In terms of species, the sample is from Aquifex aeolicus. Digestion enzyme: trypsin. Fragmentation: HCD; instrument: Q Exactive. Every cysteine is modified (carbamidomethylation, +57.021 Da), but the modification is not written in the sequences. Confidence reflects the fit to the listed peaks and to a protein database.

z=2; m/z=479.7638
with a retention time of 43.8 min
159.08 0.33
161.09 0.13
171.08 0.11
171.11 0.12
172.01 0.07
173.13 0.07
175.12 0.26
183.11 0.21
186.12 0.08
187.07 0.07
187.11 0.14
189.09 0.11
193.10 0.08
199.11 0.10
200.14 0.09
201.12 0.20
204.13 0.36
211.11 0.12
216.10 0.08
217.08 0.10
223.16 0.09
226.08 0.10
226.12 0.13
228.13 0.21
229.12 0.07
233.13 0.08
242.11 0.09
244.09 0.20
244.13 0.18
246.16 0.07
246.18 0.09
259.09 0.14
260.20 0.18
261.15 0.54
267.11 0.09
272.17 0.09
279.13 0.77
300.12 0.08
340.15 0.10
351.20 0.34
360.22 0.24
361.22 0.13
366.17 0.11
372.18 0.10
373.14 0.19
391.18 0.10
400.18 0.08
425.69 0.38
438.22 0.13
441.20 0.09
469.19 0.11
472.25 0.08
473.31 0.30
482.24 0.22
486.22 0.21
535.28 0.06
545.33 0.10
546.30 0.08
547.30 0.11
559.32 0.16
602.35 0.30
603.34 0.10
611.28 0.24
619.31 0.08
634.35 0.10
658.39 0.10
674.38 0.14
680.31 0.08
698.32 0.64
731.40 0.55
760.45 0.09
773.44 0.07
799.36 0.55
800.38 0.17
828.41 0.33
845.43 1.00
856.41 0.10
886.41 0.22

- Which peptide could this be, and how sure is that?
  INEELVNK, 0.99

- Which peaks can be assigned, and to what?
  y7 = 845.43; y6 = 731.40; y2 = 261.15; y7-NH3 = 828.41; y5 = 602.35; y4 = 473.31; y3 = 360.22; b2 = 228.13; b4 = 486.22; internal-NEE = 373.14; y2-NH3 = 244.13; b2-NH3 = 211.11; b4-NH3 = 469.19; internal-EEL = 372.18; b3-NH3 = 340.15; a2 = 200.14

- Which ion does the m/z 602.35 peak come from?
  The signal at m/z 602.35 corresponds to y5, namely the last 5 residues (ELVNK), charge 1+.

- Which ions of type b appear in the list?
  b2 and b4.

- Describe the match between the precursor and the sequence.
  -0.1 ppm, based on a calculated m/z of 479.7638.

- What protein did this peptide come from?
  Probable glycine dehydrogenase (decarboxylating) subunit 2 (gcvPB, O67740), residues 82 to 89.